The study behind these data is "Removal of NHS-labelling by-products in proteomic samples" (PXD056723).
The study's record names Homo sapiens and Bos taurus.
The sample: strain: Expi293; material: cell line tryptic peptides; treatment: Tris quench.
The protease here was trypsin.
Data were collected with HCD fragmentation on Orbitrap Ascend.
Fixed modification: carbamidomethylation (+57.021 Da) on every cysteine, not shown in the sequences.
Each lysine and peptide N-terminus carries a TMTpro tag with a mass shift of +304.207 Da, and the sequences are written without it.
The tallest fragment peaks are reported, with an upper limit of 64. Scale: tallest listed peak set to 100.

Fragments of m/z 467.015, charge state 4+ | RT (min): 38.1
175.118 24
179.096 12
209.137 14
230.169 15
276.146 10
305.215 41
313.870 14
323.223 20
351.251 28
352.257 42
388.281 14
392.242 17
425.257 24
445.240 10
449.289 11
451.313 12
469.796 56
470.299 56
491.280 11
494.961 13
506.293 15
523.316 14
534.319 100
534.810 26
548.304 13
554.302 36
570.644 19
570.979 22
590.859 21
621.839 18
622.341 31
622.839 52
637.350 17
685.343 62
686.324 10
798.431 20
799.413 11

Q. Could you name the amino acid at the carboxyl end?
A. Arginine [R].

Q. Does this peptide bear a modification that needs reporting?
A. The answer is no.

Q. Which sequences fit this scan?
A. {"SNKEIMEHIR": "high"}

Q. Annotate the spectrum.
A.
- y1 +R, 175.118
- y3 +HI, 425.257
- y4 +E, 554.302
- y5 +M, 685.343
- y6 +I, 798.431
- b1 +S, 392.242
- b2 +N, 506.293
- b3²⁺ +K, 469.796
- b4²⁺ +E, 534.319
- b5²⁺ +I, 590.859
- intact tag, 305.215
- b3²⁺ 13C, 470.299

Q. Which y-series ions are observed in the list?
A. y1, y3, y4, y5 and y6.

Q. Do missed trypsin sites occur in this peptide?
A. Yes: after K3 (1 in all).

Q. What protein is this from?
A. Small ribosomal subunit protein mS25 (MRPS25, P82663, Homo sapiens), residues 94 to 103.

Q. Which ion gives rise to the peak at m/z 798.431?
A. The ion observed at m/z 798.431 is y6. It represents the last 6 residues (IMEHIR), charge 1+.